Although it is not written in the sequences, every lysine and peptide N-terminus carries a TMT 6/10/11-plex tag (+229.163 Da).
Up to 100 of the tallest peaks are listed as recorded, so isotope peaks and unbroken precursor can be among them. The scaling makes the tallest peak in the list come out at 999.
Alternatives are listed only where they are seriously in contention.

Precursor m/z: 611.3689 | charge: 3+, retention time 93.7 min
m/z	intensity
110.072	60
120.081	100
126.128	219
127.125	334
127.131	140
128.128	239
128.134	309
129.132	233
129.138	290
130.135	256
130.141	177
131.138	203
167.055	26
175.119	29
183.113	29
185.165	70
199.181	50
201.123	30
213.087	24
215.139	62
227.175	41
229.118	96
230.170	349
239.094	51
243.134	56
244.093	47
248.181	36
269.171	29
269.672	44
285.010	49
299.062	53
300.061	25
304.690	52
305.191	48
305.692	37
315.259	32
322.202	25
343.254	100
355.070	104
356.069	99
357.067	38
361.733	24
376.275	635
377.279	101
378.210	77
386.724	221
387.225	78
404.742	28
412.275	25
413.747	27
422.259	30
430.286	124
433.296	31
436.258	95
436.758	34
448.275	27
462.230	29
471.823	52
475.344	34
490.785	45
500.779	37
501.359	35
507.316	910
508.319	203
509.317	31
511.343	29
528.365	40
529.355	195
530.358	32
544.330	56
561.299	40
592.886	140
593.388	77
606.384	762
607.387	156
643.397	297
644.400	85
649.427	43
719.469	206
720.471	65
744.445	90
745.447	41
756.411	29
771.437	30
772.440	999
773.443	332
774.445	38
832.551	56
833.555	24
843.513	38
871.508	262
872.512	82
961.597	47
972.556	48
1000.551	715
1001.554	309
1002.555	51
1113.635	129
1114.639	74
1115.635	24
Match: ISVNEVELLVMK [near certain, 99%]
Elemental formula: C77[13C]8H148N16[15N]2O23S
Calculated monoisotopic mass: 1831.0895 Da
Bond coverage: 11 of 11
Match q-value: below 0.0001
Protein match: 26S proteasome non-ATPase regulatory subunit 13 (PSMD13, A0A5F5PPJ1)
Protein positions: 303-314
Species: Equus caballus
Neutral mass: 1831.085 Da
Residues the ladder does not order: none
Peak labels: 376.275 (y1), 507.316 (y2), 606.384 (y3), 719.469 (y4), 832.551 (y5), 961.597 (y6), 343.254 (b1), 430.286 (b2), 529.355 (b3), 643.397 (b4), 772.440 (b5), 871.508 (b6), 1000.551 (b7), 1113.635 (b8), 412.275 (b2-H2O), 511.343 (b3-H2O), 315.259 (a1), 501.359 (a3), 744.445 (a5), 843.513 (a6), 972.556 (a7), 199.181 (int(LL-CO)), 201.123 (int(EV-CO)), 215.139 (int(EL-CO)), 227.175 (int(LL)), 229.118 (int(EV)), 243.134 (int(EL)), 244.093 (int(NE)), 230.170 (intact tag), 126.128 (tag reporter), 127.125 (tag reporter), 127.131 (tag reporter), 128.128 (tag reporter), 128.134 (tag reporter), 129.132 (tag reporter), 129.138 (tag reporter), 130.135 (tag reporter), 130.141 (tag reporter), 131.138 (tag reporter), 377.279 (y1 isotope), 508.319 (y2 isotope), 509.317 (y2 2nd isotope), 530.358 (b3 isotope), 607.387 (y3 isotope), 644.400 (b4 isotope), 720.471 (y4 isotope), 745.447 (a5 isotope), 773.443 (b5 isotope), 774.445 (b5 2nd isotope), 833.555 (y5 isotope), 872.512 (b6 isotope), 1001.554 (b7 isotope), 1002.555 (b7 2nd isotope), 1114.639 (b8 isotope), 1115.635 (b8 2nd isotope)

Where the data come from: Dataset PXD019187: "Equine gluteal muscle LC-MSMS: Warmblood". The sample was obtained from Equus caballus. Experimental condition: strain: Warmblood; material: gluteus medius muscle; mixed groups: myofibrillar myopathy and control horses in one TMT10 set; extract: RIPA buffer protein extract, tryptic peptides. The protease used was trypsin. The mass spectrometer was Q Exactive HF.